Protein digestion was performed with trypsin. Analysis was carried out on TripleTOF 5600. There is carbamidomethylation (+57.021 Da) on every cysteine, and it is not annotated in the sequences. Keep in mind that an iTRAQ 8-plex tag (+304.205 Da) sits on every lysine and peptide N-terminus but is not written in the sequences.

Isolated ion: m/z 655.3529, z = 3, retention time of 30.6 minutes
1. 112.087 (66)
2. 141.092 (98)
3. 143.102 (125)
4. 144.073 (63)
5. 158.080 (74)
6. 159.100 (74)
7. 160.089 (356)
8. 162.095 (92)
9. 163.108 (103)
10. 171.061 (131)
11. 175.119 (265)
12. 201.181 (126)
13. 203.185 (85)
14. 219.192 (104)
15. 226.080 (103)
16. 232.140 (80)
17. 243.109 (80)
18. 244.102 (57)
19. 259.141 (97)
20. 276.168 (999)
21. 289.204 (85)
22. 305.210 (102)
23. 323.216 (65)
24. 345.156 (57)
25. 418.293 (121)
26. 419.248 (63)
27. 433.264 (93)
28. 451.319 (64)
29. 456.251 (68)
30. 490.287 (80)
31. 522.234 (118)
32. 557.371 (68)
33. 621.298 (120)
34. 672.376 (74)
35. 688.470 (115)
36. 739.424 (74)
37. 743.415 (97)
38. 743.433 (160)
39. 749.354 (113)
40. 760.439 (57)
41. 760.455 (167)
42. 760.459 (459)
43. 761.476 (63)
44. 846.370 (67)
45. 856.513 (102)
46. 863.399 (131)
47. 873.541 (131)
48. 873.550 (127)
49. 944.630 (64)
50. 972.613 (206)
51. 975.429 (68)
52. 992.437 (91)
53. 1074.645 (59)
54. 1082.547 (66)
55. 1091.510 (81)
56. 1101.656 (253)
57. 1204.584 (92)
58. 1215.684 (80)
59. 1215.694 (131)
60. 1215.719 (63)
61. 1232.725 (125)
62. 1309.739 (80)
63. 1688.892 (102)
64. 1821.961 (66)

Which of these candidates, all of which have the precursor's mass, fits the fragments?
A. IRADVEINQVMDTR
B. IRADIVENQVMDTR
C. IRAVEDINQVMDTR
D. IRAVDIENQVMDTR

Selected: B, IRADIVENQVMDTR.

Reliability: 99%
Labelled peaks:
276.168  y2+
760.459  b4+
175.119  y1+
1101.656  b7+
972.613  b6+
743.433  b4-NH3+
863.399  y7+
1215.694  b8+
873.550  b5+
418.293  b1+
621.298  y5+
522.234  y4+
749.354  y6+
856.513  b5-NH3+
1688.892  b12+
305.210  whole tag
259.141  y2-NH3+
1204.584  y10+
992.437  y8+
1091.510  y9+
243.109  int NQ
672.376  b9++
456.251  int RADI
557.371  b2-NH3+
975.429  y8-NH3+
846.370  y7-NH3+
112.087  immonium R-NH3
323.216  b3++